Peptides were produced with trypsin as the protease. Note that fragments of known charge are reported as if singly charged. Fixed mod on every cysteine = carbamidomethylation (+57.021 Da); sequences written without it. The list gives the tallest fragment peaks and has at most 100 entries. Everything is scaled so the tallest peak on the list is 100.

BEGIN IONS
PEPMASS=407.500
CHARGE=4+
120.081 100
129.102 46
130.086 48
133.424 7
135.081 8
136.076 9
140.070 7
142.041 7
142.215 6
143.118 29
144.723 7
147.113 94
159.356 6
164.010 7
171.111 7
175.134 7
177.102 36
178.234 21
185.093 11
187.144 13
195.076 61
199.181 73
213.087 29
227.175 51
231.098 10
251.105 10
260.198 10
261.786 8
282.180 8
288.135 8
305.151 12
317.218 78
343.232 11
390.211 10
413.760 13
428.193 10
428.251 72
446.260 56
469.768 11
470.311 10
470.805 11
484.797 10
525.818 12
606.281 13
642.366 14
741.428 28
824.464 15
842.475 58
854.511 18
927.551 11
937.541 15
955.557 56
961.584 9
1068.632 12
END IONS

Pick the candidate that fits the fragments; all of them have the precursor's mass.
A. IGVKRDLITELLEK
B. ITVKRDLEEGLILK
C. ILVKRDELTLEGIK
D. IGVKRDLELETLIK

C
Totals of matched b and y ions: 2 for A, 5 for B, 7 for C and 4 for D.

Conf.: very strong
Explained peaks: 129.102 is y1-H2O, 130.086 is y1-NH3, 143.118 is internal GI-CO, 147.113 is y1, 171.111 is internal GI, 199.181 is a2, 227.175 is b2, 260.198 is y2, 317.218 is y3, 428.251 is y4-H2O, 446.260 is y4, 525.818 is b9-H2O 2+, 642.366 is y11-H2O 2+, 854.511 is b7, 1068.632 is b9